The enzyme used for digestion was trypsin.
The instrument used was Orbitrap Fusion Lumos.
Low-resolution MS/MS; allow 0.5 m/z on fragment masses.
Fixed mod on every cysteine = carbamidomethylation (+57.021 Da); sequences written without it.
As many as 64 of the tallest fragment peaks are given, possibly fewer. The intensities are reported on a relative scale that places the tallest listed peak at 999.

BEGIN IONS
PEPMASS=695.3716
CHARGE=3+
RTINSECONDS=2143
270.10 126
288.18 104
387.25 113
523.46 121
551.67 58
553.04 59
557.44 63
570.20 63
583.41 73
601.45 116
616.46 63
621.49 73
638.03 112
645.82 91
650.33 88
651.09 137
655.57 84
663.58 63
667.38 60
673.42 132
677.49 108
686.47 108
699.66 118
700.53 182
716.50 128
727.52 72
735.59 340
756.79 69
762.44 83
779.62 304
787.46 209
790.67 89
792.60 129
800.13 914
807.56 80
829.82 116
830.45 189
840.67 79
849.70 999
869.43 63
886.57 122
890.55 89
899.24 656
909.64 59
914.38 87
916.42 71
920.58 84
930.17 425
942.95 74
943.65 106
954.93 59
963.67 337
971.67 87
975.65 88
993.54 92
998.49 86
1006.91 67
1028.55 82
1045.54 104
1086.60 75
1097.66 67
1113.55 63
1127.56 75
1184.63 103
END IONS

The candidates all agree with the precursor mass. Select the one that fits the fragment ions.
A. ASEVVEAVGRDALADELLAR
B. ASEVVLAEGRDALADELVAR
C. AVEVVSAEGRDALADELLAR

A
The counts of b and y ions that match are 21 for A, 9 for B and 12 for C.

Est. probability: 99%
Explained peaks: b3-H2O 270.10, b3 288.18, b4 387.25, b11++ 557.44, y5-H2O 583.41, y5 601.45, y12++ 650.33, b7 686.47, y6 716.50, y14++ 735.59, y7 787.46, y15++ 800.13, y16-H2O++ 840.67, y16++ 849.70, y17++ 899.24, y18++ 963.67, y9 971.67, y10 1086.60, b11 1113.55, b12 1184.63